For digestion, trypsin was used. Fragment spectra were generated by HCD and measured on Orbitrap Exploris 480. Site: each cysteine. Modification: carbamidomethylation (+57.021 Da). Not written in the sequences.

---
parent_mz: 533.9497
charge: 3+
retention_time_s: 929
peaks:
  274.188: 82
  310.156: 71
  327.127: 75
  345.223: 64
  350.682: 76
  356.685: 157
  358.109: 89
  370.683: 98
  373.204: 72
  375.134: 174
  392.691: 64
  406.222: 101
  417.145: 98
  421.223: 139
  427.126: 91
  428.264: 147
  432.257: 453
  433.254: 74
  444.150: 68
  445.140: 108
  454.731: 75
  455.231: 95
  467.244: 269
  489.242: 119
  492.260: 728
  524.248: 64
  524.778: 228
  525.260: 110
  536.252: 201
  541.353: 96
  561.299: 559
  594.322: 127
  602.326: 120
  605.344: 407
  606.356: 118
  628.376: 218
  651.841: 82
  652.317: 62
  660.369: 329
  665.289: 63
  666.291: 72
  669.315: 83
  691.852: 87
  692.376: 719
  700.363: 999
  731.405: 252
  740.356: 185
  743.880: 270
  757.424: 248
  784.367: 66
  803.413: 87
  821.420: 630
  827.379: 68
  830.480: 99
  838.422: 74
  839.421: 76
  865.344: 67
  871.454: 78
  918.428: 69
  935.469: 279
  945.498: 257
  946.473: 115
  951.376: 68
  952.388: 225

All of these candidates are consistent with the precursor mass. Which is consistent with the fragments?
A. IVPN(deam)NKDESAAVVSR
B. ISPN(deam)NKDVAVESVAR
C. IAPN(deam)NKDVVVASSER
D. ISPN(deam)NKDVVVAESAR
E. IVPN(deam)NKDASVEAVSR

B, i.e. ISPN(deam)NKDVAVESVAR. Count of matched b and y ions: 2 for A, 11 for B, 2 for C, 7 for D and 5 for E.

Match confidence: probable
Lower-ranked matches: ISPNN(deam)KDVAVESVAR: unlikely
Fragment annotation (best match): 345.22 y3; 432.26 y4; 561.30 y5; 660.37 y6; 731.41 y7; 830.48 y8; 945.50 y9; 594.32 y11^2+; 651.84 y12^2+; 700.36 y13^2+; 467.24 y13^3+; 743.88 y14^2+; 691.85 y13-NH3^2+; 669.32 internal PN(deam)NKDV